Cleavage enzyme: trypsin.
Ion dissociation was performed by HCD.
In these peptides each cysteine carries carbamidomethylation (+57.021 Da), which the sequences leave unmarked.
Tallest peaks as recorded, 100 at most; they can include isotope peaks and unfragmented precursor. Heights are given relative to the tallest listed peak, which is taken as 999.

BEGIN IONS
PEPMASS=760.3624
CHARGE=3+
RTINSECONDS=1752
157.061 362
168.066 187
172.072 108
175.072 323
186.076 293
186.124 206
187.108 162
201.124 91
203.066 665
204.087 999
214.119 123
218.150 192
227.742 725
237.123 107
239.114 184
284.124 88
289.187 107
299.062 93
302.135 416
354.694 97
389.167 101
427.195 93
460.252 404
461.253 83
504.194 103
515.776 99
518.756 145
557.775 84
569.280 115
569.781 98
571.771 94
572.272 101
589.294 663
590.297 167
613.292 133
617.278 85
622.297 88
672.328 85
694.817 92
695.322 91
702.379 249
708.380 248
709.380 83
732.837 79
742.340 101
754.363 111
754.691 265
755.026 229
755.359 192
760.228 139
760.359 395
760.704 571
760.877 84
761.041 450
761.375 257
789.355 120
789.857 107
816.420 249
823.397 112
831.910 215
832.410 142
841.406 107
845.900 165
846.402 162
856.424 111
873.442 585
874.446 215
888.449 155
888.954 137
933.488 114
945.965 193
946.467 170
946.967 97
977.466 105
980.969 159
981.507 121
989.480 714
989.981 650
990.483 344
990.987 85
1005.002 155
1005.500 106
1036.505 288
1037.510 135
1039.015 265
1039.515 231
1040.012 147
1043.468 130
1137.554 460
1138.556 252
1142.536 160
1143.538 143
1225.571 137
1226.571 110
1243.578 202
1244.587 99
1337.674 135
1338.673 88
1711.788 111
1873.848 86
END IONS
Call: SDVSDISTHTVTYGNIEGNAAK (very strong, 99%)
Mods: none | Elemental formula: C95H151N27O38 | Error: -2.6 ppm | Explained intensity: 67% | Cleavages seen: 16 of 21 | Measured neutral mass: 2278.065 Da | Order taken from the database: S1-D2, S7-H9, G18-N19, A21-K22
Ion assignments:
| m/z | ion |
|---|---|
| 172.07 | int. GN |
| 175.07 | a2 |
| 187.11 | int. VS |
| 201.12 | y2-NH3 |
| 203.07 | b2 |
| 218.15 | y2 |
| 239.11 | int. TH |
| 284.12 | b3-H2O |
| 289.19 | y3 |
| 302.14 | b3 |
| 389.17 | b4 |
| 427.20 | int. STHT |
| 460.25 | y5 |
| 461.25 | y5 iso1 |
| 504.19 | b5 |
| 518.76 | y10 2+ |
| 569.28 | y11 2+ |
| 569.78 | y11 2+ iso1 |
| 571.77 | b11 2+ |
| 572.27 | y6-NH3 |
| 589.29 | y6 |
| 590.30 | y6 iso1 |
| 613.29 | b12-H2O 2+ |
| 617.28 | b6 |
| 622.30 | b12 2+ |
| 694.82 | b13-H2O 2+ |
| 695.32 | b13-H2O 2+ iso1 |
| 702.38 | y7 |
| 754.36 | prec-H2O 3+ |
| 754.69 | prec-NH3 3+ |
| 755.03 | prec-NH3 3+ iso1 |
| 755.36 | prec-NH3 3+ iso2 |
| 789.36 | b15 2+ |
| 789.86 | b15 2+ iso1 |
| 816.42 | y8 |
| 823.40 | y16-NH3 2+ |
| 831.91 | y16 2+ |
| 832.41 | y16 2+ iso1 |
| 845.90 | b16 2+ |
| 846.40 | b16 2+ iso1 |
| 856.42 | y9-NH3 |
| 873.44 | y9 |
| 874.45 | y9 iso1 |
| 888.45 | y17 2+ |
| 888.95 | y17 2+ iso1 |
| 945.97 | y18 2+ |
| 946.47 | y18 2+ iso1 |
| 946.97 | y18 2+ iso2 |
| 980.97 | y19-NH3 2+ |
| 989.48 | y19 2+ |
| 989.98 | y19 2+ iso1 |
| 990.48 | y19 2+ iso2 |
| 990.99 | y19 2+ iso3 |
| 1036.51 | y10 |
| 1037.51 | y10 iso1 |
| 1039.02 | y20 2+ |
| 1039.52 | y20 2+ iso1 |
| 1040.01 | y20 2+ iso2 |
| 1043.47 | b10 |
| 1137.55 | y11 |
| 1138.56 | y11 iso1 |
| 1142.54 | b11 |
| 1143.54 | b11 iso1 |
| 1225.57 | b12-H2O |
| 1226.57 | b12-H2O iso1 |
| 1243.58 | b12 |
| 1244.59 | b12 iso1 |
| 1337.67 | y13 |
| 1338.67 | y13 iso1 |